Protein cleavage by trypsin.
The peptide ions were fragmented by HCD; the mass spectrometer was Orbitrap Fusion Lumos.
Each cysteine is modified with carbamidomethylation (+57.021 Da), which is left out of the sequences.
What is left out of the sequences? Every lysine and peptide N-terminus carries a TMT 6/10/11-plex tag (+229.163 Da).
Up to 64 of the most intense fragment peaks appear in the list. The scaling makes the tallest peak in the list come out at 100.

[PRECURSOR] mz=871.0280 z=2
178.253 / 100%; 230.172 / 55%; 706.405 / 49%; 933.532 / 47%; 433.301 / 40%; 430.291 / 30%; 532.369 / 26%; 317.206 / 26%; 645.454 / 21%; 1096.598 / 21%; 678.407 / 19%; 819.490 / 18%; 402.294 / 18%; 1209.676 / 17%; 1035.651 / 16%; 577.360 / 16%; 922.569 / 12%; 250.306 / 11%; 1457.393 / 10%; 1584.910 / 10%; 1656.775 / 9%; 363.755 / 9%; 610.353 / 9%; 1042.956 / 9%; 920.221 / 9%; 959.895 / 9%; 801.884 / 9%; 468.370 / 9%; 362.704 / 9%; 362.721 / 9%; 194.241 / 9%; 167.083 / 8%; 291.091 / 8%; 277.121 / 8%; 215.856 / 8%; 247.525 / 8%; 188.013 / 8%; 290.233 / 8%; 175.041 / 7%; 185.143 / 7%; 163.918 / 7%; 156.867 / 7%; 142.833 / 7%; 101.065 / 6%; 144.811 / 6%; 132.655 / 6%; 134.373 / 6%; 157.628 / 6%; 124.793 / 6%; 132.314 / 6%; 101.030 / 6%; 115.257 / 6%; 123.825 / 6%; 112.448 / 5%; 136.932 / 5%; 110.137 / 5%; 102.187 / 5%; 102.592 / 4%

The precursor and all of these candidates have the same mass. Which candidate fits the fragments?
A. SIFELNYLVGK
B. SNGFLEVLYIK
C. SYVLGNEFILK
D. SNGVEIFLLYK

Best fit: A
Per candidate, the matched b and y ions number 13 for A, 1 for B, 1 for C and 1 for D.

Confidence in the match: very high, 99%
Identified fragments:
y2 433.301
y3 532.369
y4 645.454
y6 922.569
y7 1035.651
b1 317.206
b2 430.291
b3 577.360
b4 706.405
b5 819.490
b6 933.532
b7 1096.598
b8 1209.676
a2 402.294
a4 678.407
FE internal 277.121
cleaved tag 230.172